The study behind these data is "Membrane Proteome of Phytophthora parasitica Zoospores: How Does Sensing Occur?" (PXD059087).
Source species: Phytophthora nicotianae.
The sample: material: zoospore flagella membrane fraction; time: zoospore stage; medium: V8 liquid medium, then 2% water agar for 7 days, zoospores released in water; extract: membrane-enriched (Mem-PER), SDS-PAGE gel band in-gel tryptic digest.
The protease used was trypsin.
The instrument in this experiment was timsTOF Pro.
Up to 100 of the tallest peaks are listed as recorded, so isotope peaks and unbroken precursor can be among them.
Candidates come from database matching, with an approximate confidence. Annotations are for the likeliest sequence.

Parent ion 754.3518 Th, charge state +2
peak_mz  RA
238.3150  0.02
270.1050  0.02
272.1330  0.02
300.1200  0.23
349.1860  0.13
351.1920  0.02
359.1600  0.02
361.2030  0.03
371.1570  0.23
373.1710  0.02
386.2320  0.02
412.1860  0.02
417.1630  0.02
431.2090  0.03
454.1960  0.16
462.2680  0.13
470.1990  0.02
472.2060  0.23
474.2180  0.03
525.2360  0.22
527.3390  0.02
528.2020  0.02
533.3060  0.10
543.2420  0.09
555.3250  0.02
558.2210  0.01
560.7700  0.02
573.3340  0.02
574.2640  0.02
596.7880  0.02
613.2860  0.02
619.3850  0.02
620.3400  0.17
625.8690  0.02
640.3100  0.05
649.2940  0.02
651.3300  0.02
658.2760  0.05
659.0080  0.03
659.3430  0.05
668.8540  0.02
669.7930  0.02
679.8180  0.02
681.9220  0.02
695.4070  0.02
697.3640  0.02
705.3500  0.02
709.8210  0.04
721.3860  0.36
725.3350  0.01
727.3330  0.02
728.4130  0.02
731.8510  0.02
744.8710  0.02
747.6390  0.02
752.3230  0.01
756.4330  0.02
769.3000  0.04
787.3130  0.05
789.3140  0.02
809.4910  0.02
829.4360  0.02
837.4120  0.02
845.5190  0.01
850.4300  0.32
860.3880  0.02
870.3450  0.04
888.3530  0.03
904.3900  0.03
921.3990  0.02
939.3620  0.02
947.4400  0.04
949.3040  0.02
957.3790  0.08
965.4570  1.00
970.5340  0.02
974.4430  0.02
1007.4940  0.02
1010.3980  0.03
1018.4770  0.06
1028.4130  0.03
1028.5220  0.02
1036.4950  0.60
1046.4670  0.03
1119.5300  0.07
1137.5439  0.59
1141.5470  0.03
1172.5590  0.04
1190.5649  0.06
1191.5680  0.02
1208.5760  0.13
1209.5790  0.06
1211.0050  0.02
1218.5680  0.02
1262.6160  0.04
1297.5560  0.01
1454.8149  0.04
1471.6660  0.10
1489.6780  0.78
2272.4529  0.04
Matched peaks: 300.12 (b3+); 349.19 (y3+); 359.16 (internal DAAT); 371.16 (b4+); 417.16 (internal TADE); 454.20 (b5-H2O+); 462.27 (y4+); 472.21 (b5+); 525.24 (b6-H2O+); 533.31 (y5+); 543.24 (b6+); 620.34 (y6+); 640.31 (y13++); 658.28 (b7+); 721.39 (y7+); 769.30 (b8-H2O+); 787.31 (b8+); 850.43 (y8+); 870.35 (b9-H2O+); 888.35 (b9+); 947.44 (y9-H2O+); 957.38 (b10-H2O+); 965.46 (y9+); 1018.48 (y10-H2O+); 1028.41 (b11-H2O+); 1036.50 (y10+); 1119.53 (y11-H2O+); 1137.54 (y11+); 1190.56 (y12-H2O+); 1191.57 (y12-H2O+ M+1); 1208.58 (y12+); 1209.58 (y12+ M+1)
Peptide: (+42.01)-ADAATADETSAISSR
Reliability: 99%
Intensity explained: 70% | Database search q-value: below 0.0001 | Precursor neutral mass: 1506.689 Da | Order not shown by the fragments: A1-D2, S13-R15